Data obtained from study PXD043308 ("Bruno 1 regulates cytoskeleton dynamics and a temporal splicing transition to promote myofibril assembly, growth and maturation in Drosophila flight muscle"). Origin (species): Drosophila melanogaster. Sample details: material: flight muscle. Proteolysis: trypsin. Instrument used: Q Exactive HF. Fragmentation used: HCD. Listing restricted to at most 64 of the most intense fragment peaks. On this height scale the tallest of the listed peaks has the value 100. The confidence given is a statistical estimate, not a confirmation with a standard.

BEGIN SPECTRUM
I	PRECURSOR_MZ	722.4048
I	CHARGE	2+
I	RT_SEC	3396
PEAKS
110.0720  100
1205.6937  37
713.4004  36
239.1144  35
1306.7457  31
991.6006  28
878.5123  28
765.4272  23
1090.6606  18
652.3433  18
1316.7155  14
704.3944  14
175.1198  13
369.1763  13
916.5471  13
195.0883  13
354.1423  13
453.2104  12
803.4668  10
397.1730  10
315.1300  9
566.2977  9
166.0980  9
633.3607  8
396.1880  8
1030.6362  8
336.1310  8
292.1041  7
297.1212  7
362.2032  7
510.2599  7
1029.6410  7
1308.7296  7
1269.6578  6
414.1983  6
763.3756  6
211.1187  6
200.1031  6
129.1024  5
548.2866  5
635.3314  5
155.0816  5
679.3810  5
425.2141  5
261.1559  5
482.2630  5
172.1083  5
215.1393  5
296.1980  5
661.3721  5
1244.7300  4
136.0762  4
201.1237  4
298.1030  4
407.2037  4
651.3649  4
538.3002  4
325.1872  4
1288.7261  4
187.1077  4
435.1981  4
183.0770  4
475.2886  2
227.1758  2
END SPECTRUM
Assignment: HTDVLILSQYVR
Posterior probability: 99%
Alternative assignments: nothing close
Formula: C65H106N18O19 | Theoretical neutral mass: 1442.7882 Da | Precursor error: +4.8 ppm | Share of listed intensity explained: 63% | Protein match: Large ribosomal subunit protein mL66 (mRpS18A, Q8IGA1) | Position in protein: 78-89 | Organism: Drosophila melanogaster | Observed mass: 1442.795 Da | Residues the ladder does not order: S8-V11
Identified fragments: 110.0720 immonium H, 1205.6937 y10, 713.4004 prec-H2O²⁺, 239.1144 b2, 1306.7457 y11, 991.6006 y8, 878.5123 y7, 765.4272 y6, 1090.6606 y9, 652.3433 y5, 175.1198 y1, 354.1423 b3, 453.2104 b4, 566.2977 b5, 336.1310 b3-H2O, 211.1187 a2, 548.2866 b5-H2O, 679.3810 b6, 425.2141 a4, 661.3721 b6-H2O, 136.0762 immonium Y, 201.1237 int(LS), 538.3002 a5, 1288.7261 y11-H2O, 435.1981 b4-H2O, 227.1758 int(LI)